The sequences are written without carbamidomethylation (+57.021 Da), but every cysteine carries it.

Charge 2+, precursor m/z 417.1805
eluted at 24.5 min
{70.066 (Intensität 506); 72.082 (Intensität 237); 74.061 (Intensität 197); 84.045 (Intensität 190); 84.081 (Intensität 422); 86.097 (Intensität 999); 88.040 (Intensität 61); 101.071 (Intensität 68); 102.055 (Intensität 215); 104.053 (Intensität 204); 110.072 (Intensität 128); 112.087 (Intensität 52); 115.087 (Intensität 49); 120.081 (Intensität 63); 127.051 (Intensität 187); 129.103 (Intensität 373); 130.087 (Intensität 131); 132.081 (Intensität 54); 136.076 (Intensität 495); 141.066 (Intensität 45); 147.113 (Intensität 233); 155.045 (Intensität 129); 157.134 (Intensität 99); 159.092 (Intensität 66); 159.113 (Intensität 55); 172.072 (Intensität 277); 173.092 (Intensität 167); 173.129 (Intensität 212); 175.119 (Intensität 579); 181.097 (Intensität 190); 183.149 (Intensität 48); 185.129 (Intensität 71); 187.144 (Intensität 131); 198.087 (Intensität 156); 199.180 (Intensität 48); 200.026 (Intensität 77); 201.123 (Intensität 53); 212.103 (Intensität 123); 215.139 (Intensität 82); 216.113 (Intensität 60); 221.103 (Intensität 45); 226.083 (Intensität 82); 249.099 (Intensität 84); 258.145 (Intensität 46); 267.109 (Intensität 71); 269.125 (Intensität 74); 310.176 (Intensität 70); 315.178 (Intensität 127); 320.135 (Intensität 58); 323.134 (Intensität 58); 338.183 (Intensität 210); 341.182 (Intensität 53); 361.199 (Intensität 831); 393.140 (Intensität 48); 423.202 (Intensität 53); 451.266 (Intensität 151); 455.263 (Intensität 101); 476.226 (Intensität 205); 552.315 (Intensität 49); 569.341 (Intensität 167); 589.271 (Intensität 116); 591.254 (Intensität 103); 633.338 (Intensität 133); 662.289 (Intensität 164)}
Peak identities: 88.040 immonium D, 112.087 immonium R-NH3, 155.045 b2-NH3+, 159.092 immonium W, 172.072 b2+, 175.119 y1+, 226.083 b3-NH3+, 323.134 y5-NH3++, 361.199 y2+, 476.226 y3+, 591.254 y4+, 662.289 y5+
Interpretation: GNADDWR (firm, 99%)
PTMs: none
Chemical formula: C34H48N12O13
Theoretical neutral mass: 832.3464 Da
Precursor mass error: +0.1 ppm
Explained intensity: 25%
Bond coverage: 5 of 6
Residues whose order the peaks leave open: G1-N2

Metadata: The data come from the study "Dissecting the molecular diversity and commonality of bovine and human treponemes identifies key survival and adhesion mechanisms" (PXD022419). Recorded for this sample: organism: Treponema phagedenis; material: cell pellet. The proteins had been digested by trypsin. MS used: Q Exactive.